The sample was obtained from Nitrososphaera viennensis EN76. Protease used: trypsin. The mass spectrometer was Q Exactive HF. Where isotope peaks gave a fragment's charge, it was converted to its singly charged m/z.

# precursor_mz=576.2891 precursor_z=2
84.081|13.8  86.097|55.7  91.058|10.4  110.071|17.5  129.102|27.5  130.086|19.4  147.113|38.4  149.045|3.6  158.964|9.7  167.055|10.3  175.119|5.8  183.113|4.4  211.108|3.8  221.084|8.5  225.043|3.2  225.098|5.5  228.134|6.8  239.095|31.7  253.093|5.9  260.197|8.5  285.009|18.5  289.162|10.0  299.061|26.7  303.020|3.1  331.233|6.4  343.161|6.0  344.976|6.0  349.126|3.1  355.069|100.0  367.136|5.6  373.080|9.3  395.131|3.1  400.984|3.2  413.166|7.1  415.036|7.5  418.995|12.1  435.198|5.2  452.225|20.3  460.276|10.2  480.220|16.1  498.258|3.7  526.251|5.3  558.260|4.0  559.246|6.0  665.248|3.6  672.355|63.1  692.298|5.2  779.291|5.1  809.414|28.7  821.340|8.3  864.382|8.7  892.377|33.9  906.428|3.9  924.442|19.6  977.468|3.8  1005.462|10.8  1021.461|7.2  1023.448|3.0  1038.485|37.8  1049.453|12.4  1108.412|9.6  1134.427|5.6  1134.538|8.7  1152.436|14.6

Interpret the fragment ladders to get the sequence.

At charge 2+, a precursor m/z of 576.2891 gives a neutral mass of 1150.564 Da.

y-ion series, C-terminus onward, starting at 19.018 (water plus a proton):
y1 147.113: +128.095 = K
y2 260.197: +113.084 = L/I
y3 331.233: +71.036 = A
y4 460.276: +129.043 = E
y6 672.355: +212.079 = a gap, perhaps D + P
y7 809.414: +137.059 = H
y8 924.442: +115.028 = D
y9 1038.485: +114.043 = N
From: last y ion; to: whole peptide (MH+); difference: 113.09 = L/I

b ladder, starting at 1.007 for a proton, read from the N-terminus:
b2 228.134: +227.127 = a gap, perhaps A + R, or L/I + N, or Q + V
b3 343.161: +115.027 = D
b4 480.220: +137.059 = H
b6 692.298: +212.078 = a gap, perhaps D + P
b7 821.340: +129.042 = E
b8 892.377: +71.037 = A
b9 1005.462: +113.085 = L/I
Last b ion to whole peptide (MH+, less water): 128.10 = K

Sequence with mass gaps: LNDH{212.078}EALK. L = Leu or Ile.

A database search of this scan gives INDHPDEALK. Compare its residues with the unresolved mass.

Gap 212.078 -> PD (212.080)
Total: 1150.562 Da calculated, 1150.564 Da from the precursor.

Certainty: 99%
Fragment matches: imm K-NH3 84.081 | imm L/I 86.097 | imm H 110.071 | y1-H2O 129.102 | y1-NH3 130.086 | y1 147.113 | b2-NH3 211.108 | internal DH-CO 225.098 | b2 228.134 | internal DH 253.093 | y2 260.197 | y3 331.233 | b3 343.161 | internal NDH 367.136 | internal PDEA 413.166 | a4 452.225 | y4 460.276 | b4 480.220 | internal PDEAL 526.251 | y6 672.355 | b6 692.298 | y7 809.414 | b7 821.340 | a8 864.382 | b8 892.377 | y8-H2O 906.428 | y8 924.442 | a9 977.468 | b9 1005.462 | y9-NH3 1021.461 | y9 1038.485